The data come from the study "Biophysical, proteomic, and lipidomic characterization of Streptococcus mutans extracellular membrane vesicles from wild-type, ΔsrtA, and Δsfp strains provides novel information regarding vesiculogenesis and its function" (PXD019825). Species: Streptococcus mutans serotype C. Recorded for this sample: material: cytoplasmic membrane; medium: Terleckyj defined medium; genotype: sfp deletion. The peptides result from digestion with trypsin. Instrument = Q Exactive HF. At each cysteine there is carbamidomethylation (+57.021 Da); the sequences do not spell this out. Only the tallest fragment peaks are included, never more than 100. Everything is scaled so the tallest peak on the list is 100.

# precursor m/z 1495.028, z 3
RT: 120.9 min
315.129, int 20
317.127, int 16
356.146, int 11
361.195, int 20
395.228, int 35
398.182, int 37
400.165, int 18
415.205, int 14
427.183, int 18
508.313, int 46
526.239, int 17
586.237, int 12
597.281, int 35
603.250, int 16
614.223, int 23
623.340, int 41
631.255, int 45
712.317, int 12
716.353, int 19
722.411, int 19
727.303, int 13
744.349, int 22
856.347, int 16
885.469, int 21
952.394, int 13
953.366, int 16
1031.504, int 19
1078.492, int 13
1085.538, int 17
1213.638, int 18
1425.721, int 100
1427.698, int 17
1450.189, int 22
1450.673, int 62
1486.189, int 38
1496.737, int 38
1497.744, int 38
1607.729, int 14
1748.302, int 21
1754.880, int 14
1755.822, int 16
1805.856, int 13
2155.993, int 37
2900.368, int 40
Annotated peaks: 315.13 (b_3); 317.13 (internal CGV); 356.15 (internal PEE); 395.23 (y_3); 398.18 (internal NPW); 427.18 (internal APEE); 508.31 (y_4); 526.24 (internal PWNQ); 603.25 (a_6); 614.22 (b_6-NH3); 623.34 (y_5); 631.26 (b_6); 722.41 (y_6); 727.30 (b_7-NH3); 744.35 (b_7); 856.35 (b_8-NH3); 885.47 (y_7); 1085.54 (y_9); 1213.64 (y_10); 1425.72 (y_12); 1450.67 (y_26++); 1486.19 (y_27++); 1496.74 (y_13); 1497.74 (y_13 isotope); 1754.88 (y_15); 1805.86 (y_32++); 2900.37 (y_26)
ID: ANECGVLENPWNQAPEEAFGITN[Deamidated]SVEEAPDKAEYVDITFK (prob. 30%); anything else (prob. 70%)